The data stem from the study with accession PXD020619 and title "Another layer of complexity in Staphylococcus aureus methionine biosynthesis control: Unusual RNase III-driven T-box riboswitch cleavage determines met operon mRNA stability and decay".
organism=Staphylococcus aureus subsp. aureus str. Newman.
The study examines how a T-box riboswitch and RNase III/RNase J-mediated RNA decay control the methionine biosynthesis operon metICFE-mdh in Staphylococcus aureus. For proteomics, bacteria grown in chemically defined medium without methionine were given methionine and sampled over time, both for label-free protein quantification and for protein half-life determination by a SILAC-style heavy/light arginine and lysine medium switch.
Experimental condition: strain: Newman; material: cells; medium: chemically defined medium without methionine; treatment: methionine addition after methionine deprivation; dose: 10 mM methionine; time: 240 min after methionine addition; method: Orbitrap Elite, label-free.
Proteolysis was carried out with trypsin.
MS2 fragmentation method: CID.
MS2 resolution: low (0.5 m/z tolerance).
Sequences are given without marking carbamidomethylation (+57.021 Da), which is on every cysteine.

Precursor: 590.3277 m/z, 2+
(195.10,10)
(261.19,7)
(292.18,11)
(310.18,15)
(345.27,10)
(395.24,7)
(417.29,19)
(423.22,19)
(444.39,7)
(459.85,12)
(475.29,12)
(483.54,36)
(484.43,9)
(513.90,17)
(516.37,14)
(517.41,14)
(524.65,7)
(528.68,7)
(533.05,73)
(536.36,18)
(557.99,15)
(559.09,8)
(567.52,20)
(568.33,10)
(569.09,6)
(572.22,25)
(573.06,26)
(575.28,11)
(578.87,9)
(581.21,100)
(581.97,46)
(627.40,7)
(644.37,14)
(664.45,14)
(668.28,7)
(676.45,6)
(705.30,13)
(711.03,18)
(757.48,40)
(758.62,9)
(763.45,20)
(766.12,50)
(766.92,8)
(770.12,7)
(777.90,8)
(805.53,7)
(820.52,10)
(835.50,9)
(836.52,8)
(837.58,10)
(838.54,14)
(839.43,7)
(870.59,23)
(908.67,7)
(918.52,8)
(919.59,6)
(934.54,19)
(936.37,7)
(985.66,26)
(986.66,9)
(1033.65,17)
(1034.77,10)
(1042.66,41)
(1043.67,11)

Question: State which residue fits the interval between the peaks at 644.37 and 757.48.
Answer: Observed 113.11, residue mass 113.08, matched to leucine or isoleucine (L/I).

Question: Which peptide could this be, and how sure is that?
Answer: HGDIIQVGNVK [99%]

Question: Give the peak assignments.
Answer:
m/z 195.10: b2
m/z 292.18: b3-H2O
m/z 310.18: b3
m/z 395.24: a4
m/z 417.29: y4
m/z 423.22: b4
m/z 516.37: y5
m/z 536.36: b5
m/z 581.21: prec-H2O^2
m/z 627.40: y6-NH3
m/z 644.37: y6
m/z 664.45: b6
m/z 757.48: y7
m/z 758.62: y7 M+1
m/z 763.45: b7
m/z 820.52: b8
m/z 870.59: y8
m/z 934.54: b9
m/z 985.66: y9
m/z 986.66: y9 M+1
m/z 1033.65: b10
m/z 1034.77: b10 M+1
m/z 1042.66: y10
m/z 1043.67: y10 M+1

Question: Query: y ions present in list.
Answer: y4, y5, y6, y7, y8, y9 and y10.

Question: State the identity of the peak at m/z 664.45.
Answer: Identity of m/z 664.45: b6 - the first 6 residues (HGDIIQ), charge 1+.

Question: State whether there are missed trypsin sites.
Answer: Missed cleavages: none.